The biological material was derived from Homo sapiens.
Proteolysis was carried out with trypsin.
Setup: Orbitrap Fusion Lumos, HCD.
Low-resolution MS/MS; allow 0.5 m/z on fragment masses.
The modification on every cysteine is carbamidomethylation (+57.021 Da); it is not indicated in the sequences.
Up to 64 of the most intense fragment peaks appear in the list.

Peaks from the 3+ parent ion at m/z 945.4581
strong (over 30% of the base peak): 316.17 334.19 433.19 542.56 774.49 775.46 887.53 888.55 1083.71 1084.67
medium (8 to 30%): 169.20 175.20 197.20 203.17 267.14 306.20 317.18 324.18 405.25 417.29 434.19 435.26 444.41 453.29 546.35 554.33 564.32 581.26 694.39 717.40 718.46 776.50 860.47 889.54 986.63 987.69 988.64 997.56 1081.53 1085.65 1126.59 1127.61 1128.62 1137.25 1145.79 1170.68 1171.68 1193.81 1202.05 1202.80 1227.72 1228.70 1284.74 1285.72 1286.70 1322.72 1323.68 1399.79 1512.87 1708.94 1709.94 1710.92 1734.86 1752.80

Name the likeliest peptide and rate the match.
DSMVIQWHEPVNNGGSPVIGYHLER - secure, 99%

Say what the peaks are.
175.20 y1; 203.17 b2; 306.20 a3; 316.17 b3-H2O; 334.19 b3; 405.25 a4; 417.29 y3; 433.19 b4; 434.19 b4 13C; 444.41 y7²⁺; 542.56 y9²⁺; 546.35 b5; 554.33 y4; 717.40 y5; 774.49 y6; 775.46 y6 13C; 860.47 b7; 887.53 y7; 888.55 y7 13C; 986.63 y8; 997.56 b8; 1081.53 y19²⁺; 1083.71 y9; 1126.59 b9; 1170.68 y10; 1202.05 y21²⁺; 1227.72 y11; 1228.70 y11 13C; 1284.74 y12; 1285.72 y12 13C; 1322.72 b11; 1512.87 y14; 1708.94 y16; 1734.86 b16-NH3